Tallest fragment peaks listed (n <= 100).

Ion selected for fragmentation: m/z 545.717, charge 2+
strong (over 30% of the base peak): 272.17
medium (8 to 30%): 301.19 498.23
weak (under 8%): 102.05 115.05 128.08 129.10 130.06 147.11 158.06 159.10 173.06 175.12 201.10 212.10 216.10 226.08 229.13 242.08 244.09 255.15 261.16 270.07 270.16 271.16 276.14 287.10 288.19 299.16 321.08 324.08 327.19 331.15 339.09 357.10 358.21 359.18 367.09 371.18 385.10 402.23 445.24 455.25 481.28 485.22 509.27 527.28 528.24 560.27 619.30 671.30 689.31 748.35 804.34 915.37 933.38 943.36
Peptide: [Carbamyl]-NEDEDSPNK, probability 99%
Elemental formula: C41H63N13O22
From protein: Large ribosomal subunit protein eL31 (RPL31, P62899)
Position in protein: 93-101
Precursor neutral mass: 1089.419 Da
Order not shown by the fragments: none
Peak identities:
  147.11 y1
  261.16 y2
  358.21 y3
  445.24 y4
  560.27 y5
  689.31 y6
  804.34 y7
  933.38 y8
  158.06 b1
  287.10 b2
  129.10 y1-H2O
  671.30 y6-H2O
  915.37 y8-H2O
  270.07 b2-NH3
  385.10 b3-NH3
  130.06 a1
  102.05 imm. E

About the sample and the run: The sample derives from Homo sapiens. The sample: material: cells; strain: 143B.TK- and its rho0 derivative (mixed); method: SILAC labelling, Q Exactive; silac mix: rho0 cells versus parental 143B.TK- cells. Proteolysis: trypsin. Frag. method: HCD.